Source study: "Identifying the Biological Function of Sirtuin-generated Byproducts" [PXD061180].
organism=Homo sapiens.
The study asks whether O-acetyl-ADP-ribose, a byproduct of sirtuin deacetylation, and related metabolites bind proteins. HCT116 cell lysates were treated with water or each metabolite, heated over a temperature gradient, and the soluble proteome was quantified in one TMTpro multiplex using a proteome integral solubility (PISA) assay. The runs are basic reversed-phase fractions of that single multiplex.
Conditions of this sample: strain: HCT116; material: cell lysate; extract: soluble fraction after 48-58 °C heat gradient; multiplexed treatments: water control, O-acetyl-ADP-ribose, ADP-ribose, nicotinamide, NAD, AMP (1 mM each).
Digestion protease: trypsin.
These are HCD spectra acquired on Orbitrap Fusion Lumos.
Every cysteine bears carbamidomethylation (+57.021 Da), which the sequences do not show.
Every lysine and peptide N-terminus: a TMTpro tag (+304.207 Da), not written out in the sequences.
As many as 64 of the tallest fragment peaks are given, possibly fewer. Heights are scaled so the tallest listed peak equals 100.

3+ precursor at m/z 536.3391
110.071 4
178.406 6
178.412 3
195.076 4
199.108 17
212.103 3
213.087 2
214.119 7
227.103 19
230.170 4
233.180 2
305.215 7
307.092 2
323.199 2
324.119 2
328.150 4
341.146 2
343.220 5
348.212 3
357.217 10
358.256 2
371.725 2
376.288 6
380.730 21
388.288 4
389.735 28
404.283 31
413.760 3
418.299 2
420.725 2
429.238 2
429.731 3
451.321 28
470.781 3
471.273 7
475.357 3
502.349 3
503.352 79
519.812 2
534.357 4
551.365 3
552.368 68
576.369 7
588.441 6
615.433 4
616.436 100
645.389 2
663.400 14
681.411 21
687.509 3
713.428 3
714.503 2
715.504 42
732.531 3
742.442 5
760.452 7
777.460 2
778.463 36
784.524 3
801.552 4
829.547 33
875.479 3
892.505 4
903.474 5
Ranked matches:
* VVIVNPETK (prob. 0.99)
Elemental formula: C61[13C]14H129N13[15N]4O20 | Calculated mass: 1605.9951 Da | Precursor mass error: +0.2 ppm | Share of listed intensity explained: 83% | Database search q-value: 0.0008
Interpreted peaks: [(199.108, "int. PE-CO"), (212.103, "int. NP"), (214.119, "int. VN"), (227.103, "int. PE"), (305.215, "cleaved tag"), (328.150, "int. PET"), (341.146, "int. NPE"), (376.288, "a1"), (380.730, "y4-H2O++"), (389.735, "y4++"), (404.283, "b1"), (451.321, "y1"), (475.357, "a2"), (503.352, "b2"), (534.357, "y2-H2O"), (552.368, "y2"), (588.441, "a3"), (616.436, "b3"), (663.400, "y3-H2O"), (681.411, "y3"), (687.509, "a4"), (715.504, "b4"), (760.452, "y4-H2O"), (778.463, "y4"), (801.552, "a5"), (829.547, "b5"), (875.479, "y5-NH3"), (892.505, "y5")]